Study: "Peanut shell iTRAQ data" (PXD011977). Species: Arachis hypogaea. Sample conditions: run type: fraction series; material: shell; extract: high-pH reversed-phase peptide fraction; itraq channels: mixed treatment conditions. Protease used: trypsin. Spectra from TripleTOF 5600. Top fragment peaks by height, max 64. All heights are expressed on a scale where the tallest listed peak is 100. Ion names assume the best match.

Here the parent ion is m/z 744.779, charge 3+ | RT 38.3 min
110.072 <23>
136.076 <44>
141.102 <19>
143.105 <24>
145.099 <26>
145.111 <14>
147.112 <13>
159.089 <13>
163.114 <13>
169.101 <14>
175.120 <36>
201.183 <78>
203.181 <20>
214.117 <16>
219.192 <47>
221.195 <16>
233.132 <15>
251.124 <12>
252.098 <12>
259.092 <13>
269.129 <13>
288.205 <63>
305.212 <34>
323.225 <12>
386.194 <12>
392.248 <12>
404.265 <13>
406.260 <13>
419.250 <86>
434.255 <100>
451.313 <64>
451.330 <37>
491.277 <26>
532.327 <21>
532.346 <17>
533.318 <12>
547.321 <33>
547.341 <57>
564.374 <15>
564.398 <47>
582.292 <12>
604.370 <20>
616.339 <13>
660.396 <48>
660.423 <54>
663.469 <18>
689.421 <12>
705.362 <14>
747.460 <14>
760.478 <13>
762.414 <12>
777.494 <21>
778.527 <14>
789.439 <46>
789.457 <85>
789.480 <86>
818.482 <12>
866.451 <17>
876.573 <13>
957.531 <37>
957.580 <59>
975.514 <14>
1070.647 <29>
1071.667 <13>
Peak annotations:
451.313: y1 +K[iTRAQ8plex]
564.398: y2 +L
663.469: y3 +V
876.573: y5 +VN
434.255: b1 +[iTRAQ8plex]-E
547.341: b2 +I
660.423: b3 +L
789.457: b4 +E
1070.647: b7 +PAI
760.478: y4-NH3
406.260: a1
305.212: intact tag
Possible identities:
#1 [iTRAQ8plex]-EILEPAIQGTVNVLK[iTRAQ8plex], probability 99%
Mods: an iTRAQ 8-plex tag on the N-terminus and an iTRAQ 8-plex tag on K15
Chemical formula: C87[13C]14H174N24[15N]2O29
Calculated mass: 2231.3350 Da
Cleavages seen: 9 of 14
Precursor neutral mass: 2231.315 Da